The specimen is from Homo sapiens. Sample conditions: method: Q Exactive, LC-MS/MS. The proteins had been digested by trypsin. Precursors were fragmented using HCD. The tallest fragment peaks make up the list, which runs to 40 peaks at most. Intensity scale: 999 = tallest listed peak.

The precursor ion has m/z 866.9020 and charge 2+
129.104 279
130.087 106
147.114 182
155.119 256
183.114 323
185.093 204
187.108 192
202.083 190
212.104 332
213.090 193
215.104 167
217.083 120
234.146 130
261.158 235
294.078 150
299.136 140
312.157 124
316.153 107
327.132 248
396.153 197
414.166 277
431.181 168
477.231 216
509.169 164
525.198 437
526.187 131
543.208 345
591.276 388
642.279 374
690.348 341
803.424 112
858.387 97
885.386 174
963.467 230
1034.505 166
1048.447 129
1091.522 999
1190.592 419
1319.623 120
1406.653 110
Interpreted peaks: 1091.522 is y10, 525.198 is b5-H2O, 1190.592 is y11, 591.276 is y5, 642.279 is b6, 543.208 is b5, 690.348 is y6, 212.104 is internal PN, 129.104 is y1-H2O, 414.166 is b4, 327.132 is b3, 261.158 is y2, 963.467 is y8, 477.231 is y4, 185.093 is a2, 396.153 is b4-H2O, 213.090 is b2, 202.083 is internal NS, 147.114 is y1, 1034.505 is y9, 299.136 is a3, 526.187 is b5-NH3, 217.083 is internal SQ[+0.9840], 1319.623 is y12, 803.424 is y7, 1406.653 is y13, 316.153 is internal SQ[+0.9840]V, 130.087 is y1-NH3, 858.387 is prec-NH3++
Plausible peptides:
1. DPNSQ[+0.9840]VGAC[+57.0215]IVNSENK | 0.99
Modifications: deamidation on Q5 and carbamidomethylation on C9; Elemental formula: C69H113N21O29S; Calculated monoisotopic mass: 1731.7734 Da; Matched intensity: 79%; Bond coverage: 13 of 15; Observed mass: 1731.789 Da; Order not shown by the fragments: D1-P2, S13-E14